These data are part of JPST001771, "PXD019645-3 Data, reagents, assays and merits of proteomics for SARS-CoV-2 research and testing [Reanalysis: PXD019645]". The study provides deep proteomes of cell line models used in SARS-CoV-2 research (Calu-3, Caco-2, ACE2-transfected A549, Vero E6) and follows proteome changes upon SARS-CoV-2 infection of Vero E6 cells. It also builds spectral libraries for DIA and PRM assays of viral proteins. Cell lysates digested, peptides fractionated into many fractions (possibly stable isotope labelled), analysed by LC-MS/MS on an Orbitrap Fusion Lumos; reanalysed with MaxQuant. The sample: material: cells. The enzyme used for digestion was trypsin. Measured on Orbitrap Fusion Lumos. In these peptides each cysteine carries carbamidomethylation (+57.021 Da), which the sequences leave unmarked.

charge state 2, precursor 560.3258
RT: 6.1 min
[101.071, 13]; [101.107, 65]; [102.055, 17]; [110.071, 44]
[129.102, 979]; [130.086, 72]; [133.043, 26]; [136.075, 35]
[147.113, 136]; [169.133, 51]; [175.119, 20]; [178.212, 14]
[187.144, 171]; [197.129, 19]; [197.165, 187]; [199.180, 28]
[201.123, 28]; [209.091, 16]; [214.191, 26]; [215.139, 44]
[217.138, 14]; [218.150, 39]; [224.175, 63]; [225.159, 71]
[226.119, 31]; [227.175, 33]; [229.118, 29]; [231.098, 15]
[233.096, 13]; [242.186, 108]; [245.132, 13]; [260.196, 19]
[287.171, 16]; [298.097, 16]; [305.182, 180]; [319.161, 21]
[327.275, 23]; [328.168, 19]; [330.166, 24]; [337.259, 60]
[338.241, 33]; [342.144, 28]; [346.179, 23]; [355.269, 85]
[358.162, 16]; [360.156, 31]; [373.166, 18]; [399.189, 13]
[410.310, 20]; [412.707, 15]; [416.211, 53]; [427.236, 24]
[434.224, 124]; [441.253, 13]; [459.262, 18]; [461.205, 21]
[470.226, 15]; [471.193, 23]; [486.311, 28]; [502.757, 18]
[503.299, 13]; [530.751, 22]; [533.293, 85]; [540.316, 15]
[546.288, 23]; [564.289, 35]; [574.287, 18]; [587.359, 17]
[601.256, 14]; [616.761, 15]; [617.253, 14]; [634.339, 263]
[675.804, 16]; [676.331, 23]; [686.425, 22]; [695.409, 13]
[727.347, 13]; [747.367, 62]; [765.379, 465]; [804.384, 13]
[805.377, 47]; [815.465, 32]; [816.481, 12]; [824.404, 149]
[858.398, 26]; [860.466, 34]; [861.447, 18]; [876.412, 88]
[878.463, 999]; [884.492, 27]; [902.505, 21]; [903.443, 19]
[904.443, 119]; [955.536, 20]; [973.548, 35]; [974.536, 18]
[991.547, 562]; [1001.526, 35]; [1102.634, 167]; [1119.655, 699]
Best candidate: KLLMTVESAK, probability 99%
Molecular formula: C49H90N12O15S
Precursor error: +0.1 ppm
Bond coverage: 9 of 9
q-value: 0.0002
Measured neutral mass: 1118.637 Da
Order taken from the database: none
Explained peaks: 147.11 (y(1)), 218.15 (y(2)), 305.18 (y(3)), 434.22 (y(4)), 533.29 (y(5)), 634.34 (y(6)), 765.38 (y(7)), 878.46 (y(8)), 991.55 (y(9)), 242.19 (b(2)), 355.27 (b(3)), 486.31 (b(4)), 587.36 (b(5)), 686.43 (b(6)), 815.47 (b(7)), 902.51 (b(8)), 129.10 (y(1)-H2O), 130.09 (y(1)-NH3), 201.12 (y(2)-NH3), 287.17 (y(3)-H2O), 416.21 (y(4)-H2O), 747.37 (y(7)-H2O), 224.18 (b(2)-H2O), 225.16 (b(2)-NH3), 337.26 (b(3)-H2O), 338.24 (b(3)-NH3), 884.49 (b(8)-H2O), 955.54 (b(9)-H2O), 101.11 (a(1)), 214.19 (a(2)), 327.28 (a(3)), 199.18 (int(LL-CO)), 217.14 (int(LM-CO)), 227.18 (int(LL)), 229.12 (int(VE)), 233.10 (int(MT)), 245.13 (int(LM)), 328.17 (int(LMT-H2O)), 330.17 (int(TVE)), 346.18 (int(LMT)), 459.26 (int(LLMT)), 461.21 (int(MTVE)), 102.06 (imm(E))